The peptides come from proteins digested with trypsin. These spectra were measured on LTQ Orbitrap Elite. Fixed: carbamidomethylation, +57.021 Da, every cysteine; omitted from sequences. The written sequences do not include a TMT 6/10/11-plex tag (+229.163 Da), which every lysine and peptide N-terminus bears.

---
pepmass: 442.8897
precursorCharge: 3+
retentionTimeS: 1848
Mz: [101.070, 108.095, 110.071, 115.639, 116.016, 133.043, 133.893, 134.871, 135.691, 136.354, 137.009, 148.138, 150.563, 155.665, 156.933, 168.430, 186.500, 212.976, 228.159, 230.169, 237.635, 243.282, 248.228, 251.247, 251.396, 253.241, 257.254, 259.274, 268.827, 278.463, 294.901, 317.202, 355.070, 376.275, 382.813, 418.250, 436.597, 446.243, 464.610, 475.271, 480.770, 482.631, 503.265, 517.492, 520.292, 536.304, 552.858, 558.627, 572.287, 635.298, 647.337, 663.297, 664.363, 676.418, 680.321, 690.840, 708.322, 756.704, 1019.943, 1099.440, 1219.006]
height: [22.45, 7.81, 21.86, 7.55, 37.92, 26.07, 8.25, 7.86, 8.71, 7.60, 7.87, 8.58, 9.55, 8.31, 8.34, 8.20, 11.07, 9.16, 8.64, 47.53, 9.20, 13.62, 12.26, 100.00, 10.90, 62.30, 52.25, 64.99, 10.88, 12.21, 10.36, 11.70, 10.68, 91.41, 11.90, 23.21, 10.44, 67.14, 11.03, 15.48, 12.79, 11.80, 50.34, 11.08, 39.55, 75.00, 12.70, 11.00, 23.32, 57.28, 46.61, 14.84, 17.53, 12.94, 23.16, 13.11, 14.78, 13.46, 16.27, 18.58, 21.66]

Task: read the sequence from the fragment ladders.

The precursor sits at m/z 442.8897 with charge 3+, so the neutral mass is 1325.647 Da.

y ladder as read from the C-terminus, with water plus a proton (19.018) as the base:
y1 376.275: +357.257 = K(+229.16)
y2 536.304: +160.029 = C(+57.02)
y3 664.363: +128.059 = Q
Last y -> MH+ (whole peptide): 662.29 = a gap, left open

b fragments, read from the N-terminus, starting with one proton (1.007):
b1 317.202: +316.195 = S with the terminal +229.16
b2 446.243: +129.041 = E
b3 503.265: +57.022 = G
b4 663.297: +160.032 = C(+57.02)
Last b ion to whole peptide (MH+, less water): 645.35 = a gap, left open

Spectrum assigned to SEGCQCK (calc. 1325.647 Da).

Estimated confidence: firm, 99%
What each peak is: y1+ at 376.275; y2+ at 536.304; b2+ at 446.243; a4+ at 635.298; b3+ at 503.265; intact tag at 230.169; y3-NH3+ at 647.337; C(cam) immonium at 133.043; a2+ at 418.250; Q immonium at 101.070; y3+ at 664.363; a3+ at 475.271; b4+ at 663.297; b1+ at 317.202